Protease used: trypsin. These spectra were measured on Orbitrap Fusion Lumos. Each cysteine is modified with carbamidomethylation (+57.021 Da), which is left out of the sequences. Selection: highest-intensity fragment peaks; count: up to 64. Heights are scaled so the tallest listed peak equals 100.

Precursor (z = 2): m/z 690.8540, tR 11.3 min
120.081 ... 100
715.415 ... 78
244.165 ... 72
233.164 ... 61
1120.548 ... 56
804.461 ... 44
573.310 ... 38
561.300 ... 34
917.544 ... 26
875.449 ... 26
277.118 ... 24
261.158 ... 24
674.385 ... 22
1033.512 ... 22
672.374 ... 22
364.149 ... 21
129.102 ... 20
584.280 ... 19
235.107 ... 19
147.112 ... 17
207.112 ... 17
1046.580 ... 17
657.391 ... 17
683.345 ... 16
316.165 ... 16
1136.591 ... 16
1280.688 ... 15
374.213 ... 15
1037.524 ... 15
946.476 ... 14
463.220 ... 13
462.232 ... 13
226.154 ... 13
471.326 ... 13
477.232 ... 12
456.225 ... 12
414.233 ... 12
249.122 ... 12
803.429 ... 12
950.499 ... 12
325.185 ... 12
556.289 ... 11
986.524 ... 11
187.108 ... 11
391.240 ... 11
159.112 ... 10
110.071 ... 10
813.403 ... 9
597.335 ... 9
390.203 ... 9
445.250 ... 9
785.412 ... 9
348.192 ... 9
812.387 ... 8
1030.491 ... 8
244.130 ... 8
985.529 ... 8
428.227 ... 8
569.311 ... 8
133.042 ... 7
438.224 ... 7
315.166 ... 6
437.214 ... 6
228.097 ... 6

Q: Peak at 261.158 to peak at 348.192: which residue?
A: The match is serine (S): gap 87.034, residue mass 87.032.

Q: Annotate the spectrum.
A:
147.11: y(1) +K
391.24: y(3) +ML
715.42: y(7)
875.45: y(8) +C
438.22: y(8)(2+)
946.48: y(9) +A
1033.51: y(10) +S
1120.55: y(11) +S
261.16: b(2) +LF
348.19: b(3) +S
129.10: y(1)-H2O
374.21: y(3)-NH3
233.16: a(2)
325.19: internal PGGI
456.23: internal PGGIM
569.31: internal PGGIML
120.08: Imm-F
133.04: Imm-C(cam)

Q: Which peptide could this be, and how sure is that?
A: LFSSACPGGIMLK
Estimated confidence: almost certain, 99%